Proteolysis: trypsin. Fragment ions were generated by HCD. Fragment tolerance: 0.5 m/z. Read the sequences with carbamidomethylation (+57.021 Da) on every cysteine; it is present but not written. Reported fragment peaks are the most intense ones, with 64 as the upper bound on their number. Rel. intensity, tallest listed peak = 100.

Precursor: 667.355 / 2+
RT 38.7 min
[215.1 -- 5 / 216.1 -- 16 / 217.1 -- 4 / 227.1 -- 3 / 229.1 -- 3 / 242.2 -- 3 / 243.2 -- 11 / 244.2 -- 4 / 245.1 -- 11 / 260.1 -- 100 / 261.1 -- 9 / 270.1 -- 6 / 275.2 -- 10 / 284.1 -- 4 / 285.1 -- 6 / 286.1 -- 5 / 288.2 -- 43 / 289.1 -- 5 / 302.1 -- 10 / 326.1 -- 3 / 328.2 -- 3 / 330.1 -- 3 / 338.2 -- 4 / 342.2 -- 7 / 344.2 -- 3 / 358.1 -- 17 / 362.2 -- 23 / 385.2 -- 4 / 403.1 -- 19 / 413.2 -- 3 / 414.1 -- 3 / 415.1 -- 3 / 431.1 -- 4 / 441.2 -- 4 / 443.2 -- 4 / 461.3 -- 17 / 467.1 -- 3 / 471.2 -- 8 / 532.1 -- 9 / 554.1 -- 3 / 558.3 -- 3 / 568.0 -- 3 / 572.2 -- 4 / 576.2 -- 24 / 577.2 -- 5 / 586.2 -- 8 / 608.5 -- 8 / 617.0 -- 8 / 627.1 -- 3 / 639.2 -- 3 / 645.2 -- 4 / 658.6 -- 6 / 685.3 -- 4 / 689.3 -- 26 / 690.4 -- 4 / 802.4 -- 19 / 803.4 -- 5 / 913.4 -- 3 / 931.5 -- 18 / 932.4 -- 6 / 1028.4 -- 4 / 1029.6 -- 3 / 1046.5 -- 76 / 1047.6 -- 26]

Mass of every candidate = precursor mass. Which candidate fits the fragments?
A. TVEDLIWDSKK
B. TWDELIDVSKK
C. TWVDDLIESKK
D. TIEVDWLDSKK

Choose B, TWDELIDVSKK. Count of matched b and y ions: 5 for A, 13 for B, 5 for C and 7 for D.

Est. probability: 99%
Ions assigned: 275.2 -> y2 +KK, 362.2 -> y3 +S, 461.3 -> y4 +V, 576.2 -> y5 +D, 689.3 -> y6 +I, 802.4 -> y7 +L, 931.5 -> y8 +E, 1046.5 -> y9 +D, 617.0 -> y10^2 +W, 288.2 -> b2 +TW, 403.1 -> b3 +D, 532.1 -> b4 +E, 645.2 -> b5 +L, 344.2 -> y3-H2O, 443.2 -> y4-H2O, 558.3 -> y5-H2O, 913.4 -> y8-H2O, 1028.4 -> y9-H2O, 270.1 -> b2-H2O, 385.2 -> b3-H2O, 627.1 -> b5-H2O, 260.1 -> a2, 577.2 -> y5+i, 690.4 -> y6+i, 803.4 -> y7+i, 932.4 -> y8+i, 1047.6 -> y9+i